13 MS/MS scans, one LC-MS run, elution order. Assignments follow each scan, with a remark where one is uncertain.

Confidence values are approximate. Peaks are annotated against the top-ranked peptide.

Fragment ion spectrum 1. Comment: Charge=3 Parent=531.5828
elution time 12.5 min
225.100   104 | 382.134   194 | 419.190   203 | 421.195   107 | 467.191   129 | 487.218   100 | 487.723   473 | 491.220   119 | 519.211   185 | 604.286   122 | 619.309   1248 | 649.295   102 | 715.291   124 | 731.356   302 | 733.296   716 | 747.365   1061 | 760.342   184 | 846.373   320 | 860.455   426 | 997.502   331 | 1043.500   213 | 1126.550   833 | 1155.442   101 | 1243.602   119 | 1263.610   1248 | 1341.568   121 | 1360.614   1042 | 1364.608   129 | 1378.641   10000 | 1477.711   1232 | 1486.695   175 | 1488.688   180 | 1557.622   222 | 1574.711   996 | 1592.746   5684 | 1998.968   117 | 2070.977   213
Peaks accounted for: 419.190 [y3]; 619.309 [y5]; 747.365 [y6]; 860.455 [y7]; 997.502 [y8]; 1126.550 [y9]; 1263.610 [y10]; 1378.641 [y11]; 1477.711 [y12]; 467.191 [b4]; 733.296 [b6]; 846.373 [b7]; 487.723 [b8++]; 1360.614 [y11-H2O]; 715.291 [b6-H2O]; 1592.746 [prec]
Candidate peptides:
#1 DVN(+0.98)HEHLQSIEDR [fairly confident, 95%]
Chemical formula: C65H101N21O26 | Calculated mass: 1591.7227 Da | Mass error: +2.5 ppm | Matched intensity: 86% | Bond coverage: 9 of 12

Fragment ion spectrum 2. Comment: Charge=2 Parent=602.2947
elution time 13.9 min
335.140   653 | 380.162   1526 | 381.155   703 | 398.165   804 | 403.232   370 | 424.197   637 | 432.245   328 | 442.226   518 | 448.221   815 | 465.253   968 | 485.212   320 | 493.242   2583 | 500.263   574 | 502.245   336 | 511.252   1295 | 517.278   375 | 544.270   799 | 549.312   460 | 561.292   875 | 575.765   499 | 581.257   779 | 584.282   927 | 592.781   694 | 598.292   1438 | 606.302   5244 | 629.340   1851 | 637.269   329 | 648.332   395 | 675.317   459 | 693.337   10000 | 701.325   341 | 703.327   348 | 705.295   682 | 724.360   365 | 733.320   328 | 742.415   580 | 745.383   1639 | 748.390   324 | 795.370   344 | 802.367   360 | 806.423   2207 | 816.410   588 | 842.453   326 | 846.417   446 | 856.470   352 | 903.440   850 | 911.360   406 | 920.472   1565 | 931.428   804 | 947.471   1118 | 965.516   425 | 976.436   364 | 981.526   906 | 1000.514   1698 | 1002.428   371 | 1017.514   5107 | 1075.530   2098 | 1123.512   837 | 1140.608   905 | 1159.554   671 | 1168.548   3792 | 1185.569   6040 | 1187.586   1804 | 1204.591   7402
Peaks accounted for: 606.302 [y5]; 693.337 [y6]; 806.423 [y7]; 920.472 [y8]; 1017.514 [y9]; 398.165 [b4]; 511.252 [b5]; 598.292 [b6]; 629.340 [y6-CH4SO]; 675.317 [y6-H2O]; 856.470 [y8-CH4SO]; 903.440 [y8-NH3]; 500.263 [y9-H2O++]; 380.162 [b4-H2O]; 493.242 [b5-H2O]; 581.257 [b6-NH3]
Candidate peptides:
#1 Q(+0.98)GPNLSGM(+15.99)INR [leaning, 75%]

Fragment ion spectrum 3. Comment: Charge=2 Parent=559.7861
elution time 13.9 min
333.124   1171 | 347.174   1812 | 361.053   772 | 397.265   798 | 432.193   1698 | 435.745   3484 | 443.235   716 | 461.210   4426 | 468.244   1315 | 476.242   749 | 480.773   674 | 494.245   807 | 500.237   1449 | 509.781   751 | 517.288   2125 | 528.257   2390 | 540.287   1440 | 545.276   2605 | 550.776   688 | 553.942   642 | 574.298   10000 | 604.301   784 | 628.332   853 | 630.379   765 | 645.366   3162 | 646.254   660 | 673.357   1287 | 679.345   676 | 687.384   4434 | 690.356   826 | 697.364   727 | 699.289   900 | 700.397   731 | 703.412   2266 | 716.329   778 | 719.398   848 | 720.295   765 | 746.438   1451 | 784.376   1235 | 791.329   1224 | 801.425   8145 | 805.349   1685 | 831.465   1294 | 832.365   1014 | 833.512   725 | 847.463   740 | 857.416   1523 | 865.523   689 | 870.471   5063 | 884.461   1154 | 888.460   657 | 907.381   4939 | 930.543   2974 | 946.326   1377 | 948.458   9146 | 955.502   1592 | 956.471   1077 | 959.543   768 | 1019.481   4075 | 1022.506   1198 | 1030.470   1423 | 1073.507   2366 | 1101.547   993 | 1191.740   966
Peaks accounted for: 347.174 [y3]; 461.210 [y4]; 574.298 [y5]; 687.384 [y6]; 801.425 [y7]; 948.458 [y8]; 1019.481 [y9]; 432.193 [b4]; 545.276 [b5]; 884.461 [y8-CH4SO]; 955.502 [y9-CH4SO]; 528.257 [b5-NH3]; 550.776 [prec-H2O++]; 333.124 [int. AM(+15.99)N]
Candidate peptides:
#1 VAM(+15.99)NILNN(+0.98)GR [fairly confident, 85%]
#2 VAM(+15.99)NILN(+0.98)NGR [doubtful, 5%]
Chemical formula: C45H79N15O16S | Calculated mass: 1117.5550 Da | Mass error: +2.4 ppm | Matched intensity: 44% | Bond coverage: 7 of 9

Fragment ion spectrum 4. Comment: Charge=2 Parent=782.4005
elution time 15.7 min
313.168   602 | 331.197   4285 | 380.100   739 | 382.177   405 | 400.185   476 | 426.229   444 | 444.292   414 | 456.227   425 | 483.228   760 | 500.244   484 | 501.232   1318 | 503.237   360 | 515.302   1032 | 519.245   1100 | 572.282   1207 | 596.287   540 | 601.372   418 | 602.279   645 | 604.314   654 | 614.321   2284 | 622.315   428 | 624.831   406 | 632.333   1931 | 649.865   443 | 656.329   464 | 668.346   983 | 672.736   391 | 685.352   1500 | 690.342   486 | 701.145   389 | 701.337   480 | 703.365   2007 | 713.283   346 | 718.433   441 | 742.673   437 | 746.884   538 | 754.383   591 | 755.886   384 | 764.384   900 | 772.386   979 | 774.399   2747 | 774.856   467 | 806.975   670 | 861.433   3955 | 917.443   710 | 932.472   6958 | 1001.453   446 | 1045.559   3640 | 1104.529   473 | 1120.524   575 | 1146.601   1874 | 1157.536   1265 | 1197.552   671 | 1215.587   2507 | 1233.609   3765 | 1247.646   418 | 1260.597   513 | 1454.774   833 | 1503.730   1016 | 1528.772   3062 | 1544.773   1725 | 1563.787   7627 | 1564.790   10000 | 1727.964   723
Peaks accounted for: 331.197 [y3]; 774.399 [y8]; 861.433 [y9]; 932.472 [y10]; 1045.559 [y11]; 1146.601 [y12]; 1247.646 [y13]; 519.245 [b6]; 632.333 [b7]; 703.365 [b8]; 1120.524 [b13]; 1233.609 [b14]; 400.185 [b5-H2O]; 501.232 [b6-H2O]; 614.321 [b7-H2O]; 685.352 [b8-H2O]; 772.386 [b9-H2O]; 1215.587 [b14-H2O]; 1563.787 [prec]; 1564.790 [prec isotope]
Candidate peptides:
#1 GTASTTLASSDGAIPSK [confident, 99%]
Chemical formula: C64H110N18O27 | Calculated mass: 1562.7788 Da | Mass error: +4.9 ppm | Matched intensity: 67% | Bond coverage: 8 of 16

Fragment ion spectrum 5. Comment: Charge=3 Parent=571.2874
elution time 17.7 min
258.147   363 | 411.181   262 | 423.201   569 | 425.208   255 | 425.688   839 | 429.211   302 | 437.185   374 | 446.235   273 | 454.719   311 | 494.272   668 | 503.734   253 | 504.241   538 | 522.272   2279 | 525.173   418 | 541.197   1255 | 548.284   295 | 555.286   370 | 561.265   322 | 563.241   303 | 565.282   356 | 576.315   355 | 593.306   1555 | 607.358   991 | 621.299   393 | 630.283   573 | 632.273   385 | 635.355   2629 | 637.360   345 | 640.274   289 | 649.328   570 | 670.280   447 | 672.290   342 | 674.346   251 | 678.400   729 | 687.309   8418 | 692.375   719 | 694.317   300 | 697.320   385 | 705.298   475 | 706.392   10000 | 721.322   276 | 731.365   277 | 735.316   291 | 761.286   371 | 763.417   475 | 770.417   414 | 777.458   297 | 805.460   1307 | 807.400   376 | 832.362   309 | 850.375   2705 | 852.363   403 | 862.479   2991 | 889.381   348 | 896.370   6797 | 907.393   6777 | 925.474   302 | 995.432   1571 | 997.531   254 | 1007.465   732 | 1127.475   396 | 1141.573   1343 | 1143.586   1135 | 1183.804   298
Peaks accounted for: 446.235 [y4]; 561.265 [y5]; 630.283 [y6]; 687.309 [y7]; 850.375 [y8]; 425.688 [y8++]; 907.393 [y9]; 503.734 [y10++]; 423.201 [b4]; 522.272 [b5]; 635.355 [b6]; 706.392 [b7]; 805.460 [b8]; 862.479 [b9]; 258.147 [y2-NH3]; 429.211 [y4-NH3]; 670.280 [y7-NH3]; 832.362 [y8-H2O]; 889.381 [y9-H2O]; 494.272 [a5]; 607.358 [a6]; 678.400 [a7]; 565.282 [prec-H2O+++]
Candidate peptides:
#1 LDHGVLAVGYGS(-18.01)DNGQK [leaning, 75%]
#2 LDHGVLAVGYGSD(-18.01)NGQK [doubtful, 10%]

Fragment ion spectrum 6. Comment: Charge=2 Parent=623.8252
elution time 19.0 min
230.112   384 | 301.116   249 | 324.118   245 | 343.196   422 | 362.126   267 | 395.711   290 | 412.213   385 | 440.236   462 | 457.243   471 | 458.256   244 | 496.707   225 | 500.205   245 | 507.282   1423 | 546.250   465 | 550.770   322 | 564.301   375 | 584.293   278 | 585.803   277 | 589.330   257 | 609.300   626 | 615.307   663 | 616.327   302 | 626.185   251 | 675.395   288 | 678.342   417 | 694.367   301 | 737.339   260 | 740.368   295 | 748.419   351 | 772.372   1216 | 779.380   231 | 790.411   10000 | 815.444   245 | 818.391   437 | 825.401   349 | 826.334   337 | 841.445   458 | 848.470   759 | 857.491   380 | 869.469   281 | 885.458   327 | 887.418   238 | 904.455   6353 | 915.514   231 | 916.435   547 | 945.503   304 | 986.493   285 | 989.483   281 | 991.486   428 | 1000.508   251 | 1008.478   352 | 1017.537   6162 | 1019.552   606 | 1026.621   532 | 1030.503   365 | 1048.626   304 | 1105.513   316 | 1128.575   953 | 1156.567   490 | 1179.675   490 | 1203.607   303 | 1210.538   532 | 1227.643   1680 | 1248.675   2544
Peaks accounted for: 507.282 [y5]; 790.411 [y7]; 395.711 [y7++]; 904.455 [y8]; 1017.537 [y9]; 230.112 [b2]; 343.196 [b3]; 457.243 [b4]; 740.368 [b6]; 887.418 [y8-NH3]; 1000.508 [y9-NH3]; 1128.575 [y10-NH3]; 564.301 [y10-H2O++]; 615.307 [prec-NH3++]
Candidate peptides:
#1 TQLNPWTGTTK [leaning, 70%]

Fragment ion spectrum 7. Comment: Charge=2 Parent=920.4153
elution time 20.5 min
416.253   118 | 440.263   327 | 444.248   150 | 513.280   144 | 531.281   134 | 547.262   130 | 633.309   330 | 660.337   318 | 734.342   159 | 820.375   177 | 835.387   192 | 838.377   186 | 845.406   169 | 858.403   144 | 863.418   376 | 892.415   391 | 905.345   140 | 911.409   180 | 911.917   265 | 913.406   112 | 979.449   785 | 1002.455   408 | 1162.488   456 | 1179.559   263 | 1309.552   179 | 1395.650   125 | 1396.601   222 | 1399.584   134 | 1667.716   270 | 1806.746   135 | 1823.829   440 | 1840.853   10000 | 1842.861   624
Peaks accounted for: 440.263 [y4]; 858.403 [y8]; 1002.455 [y10]; 1162.488 [y11]; 1309.552 [y12]; 1396.601 [y13]; 1667.716 [y16]; 444.248 [b5]; 531.281 [b6]; 838.377 [b8]; 513.280 [b6-H2O]; 660.337 [b7-H2O]; 820.375 [b8-H2O]; 416.253 [a5]; 911.409 [prec-H2O++]; 911.917 [prec-NH3++]
Candidate peptides:
#1 ATSALSFC(+57.02)GSSDSEPAPR [fairly confident, 90%]
Chemical formula: C75H118N22O30S | Calculated mass: 1838.8105 Da | Mass error: +3.0 ppm | Matched intensity: 20% | Bond coverage: 7 of 17

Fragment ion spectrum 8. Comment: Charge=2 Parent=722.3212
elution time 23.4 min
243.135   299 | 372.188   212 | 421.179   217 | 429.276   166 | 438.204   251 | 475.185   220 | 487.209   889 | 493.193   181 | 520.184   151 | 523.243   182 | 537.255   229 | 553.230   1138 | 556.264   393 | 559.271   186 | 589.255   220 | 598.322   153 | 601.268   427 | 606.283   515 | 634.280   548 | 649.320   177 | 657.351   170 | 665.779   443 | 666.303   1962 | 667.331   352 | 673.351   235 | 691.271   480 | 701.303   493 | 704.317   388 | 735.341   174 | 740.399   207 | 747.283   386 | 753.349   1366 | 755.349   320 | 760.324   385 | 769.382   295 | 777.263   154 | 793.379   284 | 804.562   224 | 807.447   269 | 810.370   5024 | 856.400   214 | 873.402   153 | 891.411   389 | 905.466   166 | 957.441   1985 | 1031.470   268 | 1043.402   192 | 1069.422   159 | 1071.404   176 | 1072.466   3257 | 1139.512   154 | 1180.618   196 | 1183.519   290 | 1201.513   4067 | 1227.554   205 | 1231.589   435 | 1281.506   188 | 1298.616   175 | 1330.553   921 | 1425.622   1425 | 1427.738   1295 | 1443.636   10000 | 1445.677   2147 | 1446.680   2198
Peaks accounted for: 438.204 [y3]; 553.230 [y4]; 753.349 [y6]; 810.370 [y7]; 957.441 [y8]; 1072.466 [y9]; 1201.513 [y10]; 1330.553 [y11]; 665.779 [y11++]; 243.135 [b2]; 487.209 [b4]; 634.280 [b5]; 891.411 [b8]; 421.179 [y3-NH3]; 735.341 [y6-H2O]; 760.324 [b7-H2O]; 873.402 [b8-H2O]; 606.283 [a5]; 1443.636 [prec]
Candidate peptides:
#1 IEEDFGSLDQM(+31.99)K [fairly confident, 90%]
Chemical formula: C60H94N14O25S | Calculated mass: 1442.6235 Da | Mass error: +3.0 ppm | Matched intensity: 63% | Bond coverage: 8 of 11

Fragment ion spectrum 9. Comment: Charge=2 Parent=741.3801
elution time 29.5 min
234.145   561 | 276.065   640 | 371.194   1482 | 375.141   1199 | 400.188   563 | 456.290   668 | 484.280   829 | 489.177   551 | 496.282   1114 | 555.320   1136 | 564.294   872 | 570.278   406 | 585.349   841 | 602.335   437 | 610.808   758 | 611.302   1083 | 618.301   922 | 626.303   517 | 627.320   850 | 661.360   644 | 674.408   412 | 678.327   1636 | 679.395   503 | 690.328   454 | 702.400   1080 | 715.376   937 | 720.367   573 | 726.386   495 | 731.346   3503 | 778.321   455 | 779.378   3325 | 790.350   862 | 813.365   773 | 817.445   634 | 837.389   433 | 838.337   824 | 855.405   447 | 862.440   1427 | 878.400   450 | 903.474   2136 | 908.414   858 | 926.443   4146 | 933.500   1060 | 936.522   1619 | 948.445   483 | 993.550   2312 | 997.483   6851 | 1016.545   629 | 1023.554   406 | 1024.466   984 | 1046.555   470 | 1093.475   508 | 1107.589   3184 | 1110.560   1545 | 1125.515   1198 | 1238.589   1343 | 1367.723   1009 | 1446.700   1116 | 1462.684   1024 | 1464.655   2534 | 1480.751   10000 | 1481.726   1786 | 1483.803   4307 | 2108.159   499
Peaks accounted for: 678.327 [y5]; 779.378 [y6]; 926.443 [y7]; 997.483 [y8]; 1110.560 [y9]; 371.194 [b3]; 484.280 [b4]; 555.320 [b5]; 715.376 [y6-CH4SO]; 610.808 [y10-H2O++]; 611.302 [y10-NH3++]; 1480.751 [prec]
Candidate peptides:
#1 LEQLAFTNLM(+15.99)ER via the M+1 peak [fairly confident, 90%]
Chemical formula: C64H105N17O21S | Calculated mass: 1479.7392 Da | Matched intensity: 39% | Bond coverage: 5 of 11

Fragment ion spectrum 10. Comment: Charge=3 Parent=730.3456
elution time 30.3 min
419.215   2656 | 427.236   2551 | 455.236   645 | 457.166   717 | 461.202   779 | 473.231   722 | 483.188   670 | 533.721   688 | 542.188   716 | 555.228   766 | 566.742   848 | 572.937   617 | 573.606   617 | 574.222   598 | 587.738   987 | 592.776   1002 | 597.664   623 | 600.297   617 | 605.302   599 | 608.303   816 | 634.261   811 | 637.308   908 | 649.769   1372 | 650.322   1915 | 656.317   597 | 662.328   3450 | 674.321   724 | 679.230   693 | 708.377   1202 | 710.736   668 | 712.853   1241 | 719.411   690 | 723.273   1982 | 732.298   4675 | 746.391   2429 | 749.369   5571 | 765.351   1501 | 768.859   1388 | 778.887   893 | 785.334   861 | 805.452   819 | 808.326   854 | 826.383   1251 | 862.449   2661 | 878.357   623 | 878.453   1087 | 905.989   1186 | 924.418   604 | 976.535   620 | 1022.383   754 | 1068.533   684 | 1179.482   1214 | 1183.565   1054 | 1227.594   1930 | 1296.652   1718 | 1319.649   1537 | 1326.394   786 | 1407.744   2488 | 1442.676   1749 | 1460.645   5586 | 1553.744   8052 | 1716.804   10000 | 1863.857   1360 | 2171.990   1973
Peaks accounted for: 746.391 [y6]; 1068.533 [y9]; 1183.565 [y10]; 1296.652 [y11]; 712.853 [y12++]; 1553.744 [y13]; 1716.804 [y14]; 1863.857 [y15]; 765.351 [b6]; 768.859 [y13-NH3++]; 455.236 [b4-H2O]
Candidate peptides:
#1 ELT(-18.01)FYEQIDQGHPWTNTK [doubtful, 25%]
#2 E(-18.01)LTFYEQIDQGHPWTNTK [doubtful, 15%]

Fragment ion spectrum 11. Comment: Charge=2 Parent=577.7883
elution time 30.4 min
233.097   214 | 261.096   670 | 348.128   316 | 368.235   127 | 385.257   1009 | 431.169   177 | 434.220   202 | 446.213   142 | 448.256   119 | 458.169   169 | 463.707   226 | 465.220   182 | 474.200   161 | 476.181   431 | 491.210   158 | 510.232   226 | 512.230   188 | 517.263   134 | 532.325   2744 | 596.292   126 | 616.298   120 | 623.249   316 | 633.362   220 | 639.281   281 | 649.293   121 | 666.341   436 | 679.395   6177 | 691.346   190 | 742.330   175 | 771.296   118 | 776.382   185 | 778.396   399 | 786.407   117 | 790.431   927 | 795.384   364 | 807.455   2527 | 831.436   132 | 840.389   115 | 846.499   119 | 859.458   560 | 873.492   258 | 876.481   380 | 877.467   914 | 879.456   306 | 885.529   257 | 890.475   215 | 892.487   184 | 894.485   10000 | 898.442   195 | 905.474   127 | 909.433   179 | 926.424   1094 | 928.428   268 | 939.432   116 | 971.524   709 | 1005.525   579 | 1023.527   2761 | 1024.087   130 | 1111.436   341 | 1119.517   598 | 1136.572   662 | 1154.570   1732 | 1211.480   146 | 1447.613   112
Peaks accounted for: 385.257 [y3]; 532.325 [y4]; 679.395 [y5]; 807.455 [y6]; 894.485 [y7]; 1023.527 [y8]; 348.128 [b3]; 476.181 [b4]; 623.249 [b5]; 926.424 [b7]; 463.707 [b7++]; 368.235 [y3-NH3]; 790.431 [y6-NH3]; 876.481 [y7-H2O]; 877.467 [y7-NH3]; 1005.525 [y8-H2O]; 458.169 [b4-H2O]; 233.097 [a2]; 1154.570 [prec]; 510.232 [int. SQFF]
Candidate peptides:
#1 MESQFFRPL [confident, 99%]
Chemical formula: C53H79N13O14S | Calculated mass: 1153.5590 Da | Mass error: +2.6 ppm | Matched intensity: 75% | Bond coverage: 7 of 8

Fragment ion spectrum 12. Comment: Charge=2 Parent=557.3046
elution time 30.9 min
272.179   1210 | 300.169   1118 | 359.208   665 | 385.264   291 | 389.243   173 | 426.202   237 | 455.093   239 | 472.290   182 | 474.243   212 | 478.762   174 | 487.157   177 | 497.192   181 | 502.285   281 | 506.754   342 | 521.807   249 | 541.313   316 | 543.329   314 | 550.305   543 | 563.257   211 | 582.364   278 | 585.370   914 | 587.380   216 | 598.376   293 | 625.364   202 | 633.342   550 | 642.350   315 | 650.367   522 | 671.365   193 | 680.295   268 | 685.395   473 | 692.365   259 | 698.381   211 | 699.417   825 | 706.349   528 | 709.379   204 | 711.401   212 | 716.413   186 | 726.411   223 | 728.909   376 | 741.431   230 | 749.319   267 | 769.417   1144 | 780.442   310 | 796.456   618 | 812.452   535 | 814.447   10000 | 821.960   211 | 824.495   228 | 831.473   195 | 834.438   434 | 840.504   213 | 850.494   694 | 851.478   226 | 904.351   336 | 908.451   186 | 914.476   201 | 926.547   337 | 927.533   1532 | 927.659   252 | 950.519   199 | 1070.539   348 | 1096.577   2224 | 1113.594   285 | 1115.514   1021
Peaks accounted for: 359.208 [y3]; 472.290 [y4]; 585.370 [y5]; 699.417 [y6]; 814.447 [y7]; 927.533 [y8]; 300.169 [b2]; 834.438 [b7-H2O]; 272.179 [a2]
Candidate peptides:
#1 WIN(+0.98)NLLPSR [confident, 98%]
Chemical formula: C51H80N14O14 | Calculated mass: 1112.5978 Da | Mass error: -2.9 ppm | Matched intensity: 46% | Bond coverage: 6 of 8 | From protein: 40S ribosomal protein S15a (AM587_10013052, W2M3F1)

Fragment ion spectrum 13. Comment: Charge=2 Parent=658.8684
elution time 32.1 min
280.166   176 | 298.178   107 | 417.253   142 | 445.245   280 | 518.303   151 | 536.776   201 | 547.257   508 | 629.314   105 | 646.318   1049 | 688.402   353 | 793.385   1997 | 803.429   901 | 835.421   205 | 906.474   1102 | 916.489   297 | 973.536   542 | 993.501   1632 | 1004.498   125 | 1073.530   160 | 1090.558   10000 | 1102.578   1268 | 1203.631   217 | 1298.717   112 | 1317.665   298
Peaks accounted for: 547.257 [y4]; 646.318 [y5]; 793.385 [y6]; 906.474 [y7]; 993.501 [y8]; 1090.558 [y9]; 1203.631 [y10]; 1073.530 [y9-NH3]; 536.776 [y9-H2O++]; 280.166 [int. IPS-H2O]; 298.178 [int. IPS]; 445.245 [int. PSLF]
Candidate peptides:
#1 LIPSLFVENER [confident, 99%]
Chemical formula: C60H97N15O18 | Calculated mass: 1315.7136 Da | Mass error: +6.6 ppm | Matched intensity: 79% | Bond coverage: 7 of 10

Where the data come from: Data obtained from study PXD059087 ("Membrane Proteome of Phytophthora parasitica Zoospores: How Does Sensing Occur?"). Origin (species): Phytophthora nicotianae. The sample: material: zoospore flagella membrane fraction; time: zoospore stage; medium: V8 liquid medium, then 2% water agar for 7 days, zoospores released in water; extract: membrane-enriched (Mem-PER), SDS-PAGE gel band in-gel tryptic digest. Enzyme used for proteolysis: trypsin. Recorded on timsTOF Pro.